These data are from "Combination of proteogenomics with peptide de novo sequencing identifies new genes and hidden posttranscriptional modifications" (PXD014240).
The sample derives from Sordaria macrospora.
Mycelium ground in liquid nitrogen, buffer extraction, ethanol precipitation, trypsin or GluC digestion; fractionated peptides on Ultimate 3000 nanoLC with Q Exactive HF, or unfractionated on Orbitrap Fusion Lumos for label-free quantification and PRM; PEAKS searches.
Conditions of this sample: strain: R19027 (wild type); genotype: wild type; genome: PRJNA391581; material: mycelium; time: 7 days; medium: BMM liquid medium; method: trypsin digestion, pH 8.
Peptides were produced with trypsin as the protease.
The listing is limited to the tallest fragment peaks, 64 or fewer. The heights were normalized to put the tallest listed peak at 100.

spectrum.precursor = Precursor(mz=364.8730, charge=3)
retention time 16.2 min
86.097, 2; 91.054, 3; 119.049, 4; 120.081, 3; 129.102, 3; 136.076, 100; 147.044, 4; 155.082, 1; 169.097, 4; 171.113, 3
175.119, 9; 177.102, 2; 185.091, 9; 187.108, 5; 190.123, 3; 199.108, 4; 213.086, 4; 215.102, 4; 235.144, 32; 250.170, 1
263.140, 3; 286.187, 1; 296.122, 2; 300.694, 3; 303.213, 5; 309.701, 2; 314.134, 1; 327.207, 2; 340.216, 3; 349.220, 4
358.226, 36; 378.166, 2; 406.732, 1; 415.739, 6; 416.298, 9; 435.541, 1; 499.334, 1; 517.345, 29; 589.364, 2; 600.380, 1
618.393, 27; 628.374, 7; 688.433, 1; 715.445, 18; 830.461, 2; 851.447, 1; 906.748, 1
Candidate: YVDPTTIKR (99%)
Molecular formula: C49H81N13O15
Share of listed intensity explained: 88%
Bond coverage: 7 of 8
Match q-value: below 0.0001
Source protein: PAS domain-containing protein (SMACR_06136, A0A8S8ZFR1)
Residues: 125-133
Annotated peaks: y1+ 175.119; y2+ 303.213; y3+ 416.298; y4+ 517.345; y5+ 618.393; y5++ 309.701; y6+ 715.445; y6++ 358.226; y7++ 415.739; b2+ 263.140; b3+ 378.166; y2-NH3+ 286.187; y4-H2O+ 499.334; y4-H2O++ 250.170; y5-H2O+ 600.380; y5-H2O++ 300.694; y6-H2O++ 349.220; y7-H2O++ 406.732; a2+ 235.144; int PT-CO 171.113; int DP-CO 185.091; int VD-CO 187.108; int PT 199.108; int DP 213.086; int VD 215.102; int DPT-H2O 296.122; int DPT 314.134; L/I immonium 86.097; Y immonium 136.076